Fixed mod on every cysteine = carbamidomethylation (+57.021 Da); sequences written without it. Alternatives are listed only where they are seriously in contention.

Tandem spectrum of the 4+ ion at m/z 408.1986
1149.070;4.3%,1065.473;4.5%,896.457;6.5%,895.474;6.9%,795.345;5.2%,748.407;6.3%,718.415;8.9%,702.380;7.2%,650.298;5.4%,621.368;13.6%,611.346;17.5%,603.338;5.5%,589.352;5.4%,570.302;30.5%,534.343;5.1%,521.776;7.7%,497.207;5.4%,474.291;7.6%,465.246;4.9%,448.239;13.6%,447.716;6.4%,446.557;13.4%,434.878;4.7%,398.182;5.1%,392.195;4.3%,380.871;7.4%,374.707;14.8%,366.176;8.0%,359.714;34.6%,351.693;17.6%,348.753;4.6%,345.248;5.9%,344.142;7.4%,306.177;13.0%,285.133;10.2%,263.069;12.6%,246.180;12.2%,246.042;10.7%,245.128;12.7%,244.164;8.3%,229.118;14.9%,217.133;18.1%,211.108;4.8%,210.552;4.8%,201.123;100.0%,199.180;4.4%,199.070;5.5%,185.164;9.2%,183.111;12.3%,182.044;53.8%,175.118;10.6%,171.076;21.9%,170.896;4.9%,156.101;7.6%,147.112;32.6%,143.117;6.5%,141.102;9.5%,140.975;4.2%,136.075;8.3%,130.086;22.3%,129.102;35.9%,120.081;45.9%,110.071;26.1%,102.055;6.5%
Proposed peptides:
1. DLDM[+15.9949]PFFHHEVVK: 99%
PTMs: oxidation on M4 | Monoisotopic mass: 1628.7657 Da | Bonds covered: 11 of 12 | Protein: MI domain-containing protein (AXG93_4343s1630, A0A176VVE9) | Residues: 611-623 | Protein's organism: Marchantia polymorpha | Observed mass: 1628.765 Da | Order not fixed by the main ion series: D1-L2
What each peak is: 102.055 imm E, 110.071 imm H, 120.081 imm F, 129.102 y_1-H2O, 130.086 y_1-NH3, 147.112 y_1, 201.123 a_2, 211.108 b_2-H2O, 217.133 internal-PF-CO, 229.118 b_2, 245.128 internal-PF, 246.180 y_2, 263.069 internal-DM[+15.9949], 285.133 internal-FH, 306.177 y_5++, 344.142 b_3, 345.248 y_3, 366.176 internal-HEV, 374.707 y_6++, 392.195 p-CH4SO++++, 448.239 y_7++, 465.246 internal-HEVV, 474.291 y_4, 521.776 y_8++, 570.302 y_9++, 611.346 y_5, 748.407 y_6, 895.474 y_7

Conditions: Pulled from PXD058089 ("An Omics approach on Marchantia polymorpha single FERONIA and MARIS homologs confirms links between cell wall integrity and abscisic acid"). The specimen is from Marchantia polymorpha. Sample conditions: run type: fraction series; material: thallus with rhizoids; pooled conditions: Tak-1, Tak-2, Mpfer-1, Mpmri-1; extract: strong cation exchange fractionation; fraction: SCX fraction 8. Peptides were generated by digestion with trypsin. Setup: Q Exactive Plus, HCD.